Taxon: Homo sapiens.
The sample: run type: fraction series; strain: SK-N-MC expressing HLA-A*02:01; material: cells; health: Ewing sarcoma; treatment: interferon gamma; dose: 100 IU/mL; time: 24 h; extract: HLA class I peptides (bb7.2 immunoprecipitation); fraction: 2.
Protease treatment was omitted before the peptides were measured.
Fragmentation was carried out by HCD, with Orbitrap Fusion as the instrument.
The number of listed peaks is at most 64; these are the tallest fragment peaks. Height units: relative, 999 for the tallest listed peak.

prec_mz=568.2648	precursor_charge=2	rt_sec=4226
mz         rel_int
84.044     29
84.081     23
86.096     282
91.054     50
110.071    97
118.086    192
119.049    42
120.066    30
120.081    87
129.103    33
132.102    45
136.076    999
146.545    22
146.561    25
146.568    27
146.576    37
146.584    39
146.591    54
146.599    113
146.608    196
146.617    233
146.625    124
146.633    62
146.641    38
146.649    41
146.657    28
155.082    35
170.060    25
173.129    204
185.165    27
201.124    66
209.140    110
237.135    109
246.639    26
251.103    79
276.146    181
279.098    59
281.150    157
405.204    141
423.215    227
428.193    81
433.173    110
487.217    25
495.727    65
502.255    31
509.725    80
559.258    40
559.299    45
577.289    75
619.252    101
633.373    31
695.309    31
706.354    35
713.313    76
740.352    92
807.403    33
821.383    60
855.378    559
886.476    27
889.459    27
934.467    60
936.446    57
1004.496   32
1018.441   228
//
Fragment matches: [(118.09, "y1 +V"), (281.15, "y2 +Y"), (713.31, "y6"), (237.14, "b2 +HV"), (423.22, "b3 +W"), (577.29, "b5 +PG"), (740.35, "b6 +Y"), (855.38, "b7 +D"), (428.19, "b7 2+"), (1018.44, "b8 +Y"), (509.73, "b8 2+"), (695.31, "y6-H2O"), (405.20, "b3-H2O"), (502.26, "b4-H2O"), (209.14, "a2"), (559.26, "parent-H2O 2+"), (155.08, "int PG"), (251.10, "int YD-CO"), (279.10, "int YD"), (433.17, "int PGYD"), (110.07, "Imm-H"), (136.08, "Imm-Y")]
Matches:
* HVWPGYDYV [0.99]
Modifications: none | Precursor error: +1.4 ppm | Bond coverage: 6 of 8 | Organism: Homo sapiens | Residues the ladder does not order: H1-V2, P4-G5